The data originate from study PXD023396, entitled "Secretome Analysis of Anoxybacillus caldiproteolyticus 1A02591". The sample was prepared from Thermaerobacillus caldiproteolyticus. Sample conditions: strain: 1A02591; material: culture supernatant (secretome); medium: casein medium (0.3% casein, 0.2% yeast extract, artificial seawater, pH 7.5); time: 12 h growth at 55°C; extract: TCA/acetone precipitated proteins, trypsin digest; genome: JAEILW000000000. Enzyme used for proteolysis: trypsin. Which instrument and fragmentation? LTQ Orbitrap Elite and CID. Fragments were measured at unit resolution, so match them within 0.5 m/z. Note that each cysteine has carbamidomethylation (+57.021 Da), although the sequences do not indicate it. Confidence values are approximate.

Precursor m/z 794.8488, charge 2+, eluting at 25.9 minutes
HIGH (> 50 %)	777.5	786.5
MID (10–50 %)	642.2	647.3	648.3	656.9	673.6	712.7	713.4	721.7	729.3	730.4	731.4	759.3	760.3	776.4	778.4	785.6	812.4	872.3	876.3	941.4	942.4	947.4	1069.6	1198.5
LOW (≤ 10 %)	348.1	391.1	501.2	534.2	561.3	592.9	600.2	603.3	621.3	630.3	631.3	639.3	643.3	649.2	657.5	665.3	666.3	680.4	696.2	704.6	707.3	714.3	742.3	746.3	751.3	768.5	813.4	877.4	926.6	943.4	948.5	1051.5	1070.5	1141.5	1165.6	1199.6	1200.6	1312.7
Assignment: NEFGGHAVEKNEEE
Confidence: very strong, 99%
Modified residues: none; Molecular formula: C66H97N19O27; Calculated mass: 1587.6801 Da; Bond coverage: 10 of 13; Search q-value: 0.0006; Protein match: 6-phosphogluconate dehydrogenase (HNR31_001646, A0A7V9Z6L8); Protein's organism: Thermaerobacillus caldiproteolyticus; Order taken from the database: N1-E2, G5-H6, N11-E12
What each peak is: {"391.1": "b3", "630.3": "y5-H2O", "642.2": "b6", "643.3": "b6 13C", "648.3": "y5", "649.2": "y5 13C", "656.9": "b12²⁺", "673.6": "y12²⁺", "696.2": "b7-NH3", "713.4": "b7", "714.3": "b7 13C", "721.7": "b13²⁺", "759.3": "y6-H2O", "760.3": "y6-NH3", "777.5": "y6", "778.4": "y6 13C", "785.6": "p-H2O²⁺", "812.4": "b8", "813.4": "b8 13C", "876.3": "y7", "877.4": "y7 13C", "941.4": "b9", "942.4": "b9 13C", "947.4": "y8", "948.5": "y8 13C", "1051.5": "b10-H2O", "1069.6": "b10", "1070.5": "b10 13C", "1141.5": "y10", "1165.6": "b11-H2O", "1198.5": "y11", "1199.6": "y11 13C", "1312.7": "b12"}